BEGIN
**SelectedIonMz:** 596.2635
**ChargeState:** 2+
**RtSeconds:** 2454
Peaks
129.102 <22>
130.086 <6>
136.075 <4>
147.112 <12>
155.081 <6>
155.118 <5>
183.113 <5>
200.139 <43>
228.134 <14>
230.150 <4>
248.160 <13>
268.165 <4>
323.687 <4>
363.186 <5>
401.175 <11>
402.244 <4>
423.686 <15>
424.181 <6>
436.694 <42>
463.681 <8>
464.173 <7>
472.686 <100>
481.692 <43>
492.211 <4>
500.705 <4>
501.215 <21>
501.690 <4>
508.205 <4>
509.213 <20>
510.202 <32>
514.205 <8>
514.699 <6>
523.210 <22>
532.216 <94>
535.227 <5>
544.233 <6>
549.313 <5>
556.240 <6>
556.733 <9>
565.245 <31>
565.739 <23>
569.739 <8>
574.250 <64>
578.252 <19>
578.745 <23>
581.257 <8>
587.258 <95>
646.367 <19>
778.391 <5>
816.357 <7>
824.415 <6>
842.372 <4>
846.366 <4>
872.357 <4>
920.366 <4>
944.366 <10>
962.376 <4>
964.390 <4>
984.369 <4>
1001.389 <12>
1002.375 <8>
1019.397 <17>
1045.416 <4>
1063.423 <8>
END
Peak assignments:
m/z 147.11: y1
m/z 248.16: y2
m/z 363.19: y3
m/z 964.39: y8
m/z 228.13: b2
m/z 508.21: b4
m/z 944.37: b8
m/z 1045.42: b9
m/z 129.10: y1-H2O
m/z 130.09: y1-NH3
m/z 230.15: y2-H2O
m/z 200.14: a2
m/z 587.26: precursor-H2O(2+)
m/z 136.08: imm(Y)
Sequences that fit:
1) NILEASYDTK with a calcium ion in place of two protons (+37.947 Da); the site is not settled	toss-up
Observed mass: 1190.512 Da

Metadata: The sample: organism: Glycine max; material: soybean protein isolate; extract: alkaline extraction, acid precipitation, soluble at pH 7.2, ultrafiltration 3 kDa. Enzymatic digestion was performed using trypsin. Measured on Orbitrap Exploris 480 (HCD).